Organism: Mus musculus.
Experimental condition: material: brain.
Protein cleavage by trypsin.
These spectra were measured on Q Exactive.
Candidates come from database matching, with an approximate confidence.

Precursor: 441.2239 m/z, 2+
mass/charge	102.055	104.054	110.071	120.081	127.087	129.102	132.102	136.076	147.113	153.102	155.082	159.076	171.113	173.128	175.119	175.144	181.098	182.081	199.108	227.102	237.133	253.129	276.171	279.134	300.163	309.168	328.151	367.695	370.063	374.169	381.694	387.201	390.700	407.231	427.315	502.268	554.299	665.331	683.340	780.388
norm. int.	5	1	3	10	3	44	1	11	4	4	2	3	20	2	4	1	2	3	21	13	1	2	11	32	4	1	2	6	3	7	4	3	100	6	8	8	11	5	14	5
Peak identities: 182.081 = y1 +Y, 279.134 = y2 +P, 407.231 = y3 +K, 554.299 = y4 +F, 683.340 = y5 +E, 780.388 = y6 +P, 390.700 = y6 2+, 199.108 = b2 +TP, 328.151 = b3 +E, 665.331 = y5-H2O, 381.694 = y6-H2O 2+, 181.098 = b2-H2O, 171.113 = a2, 227.102 = internal PE, 276.171 = internal FK, 374.169 = internal PEF, 502.268 = internal PEFK, 102.055 = Imm-E, 120.081 = Imm-F, 136.076 = Imm-Y
Ranked matches:
  TPEFKPY: confident, 99%
Mods: none | Elemental formula: C43H60N8O12 | Mass error: +0.2 ppm | Explained intensity: 74% | Bonds covered: 6 of 6 | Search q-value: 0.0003 | Species: Mus musculus | Precursor neutral mass: 880.433 Da | Peptide ends: one end was not made by the enzyme | Residues the ladder does not order: none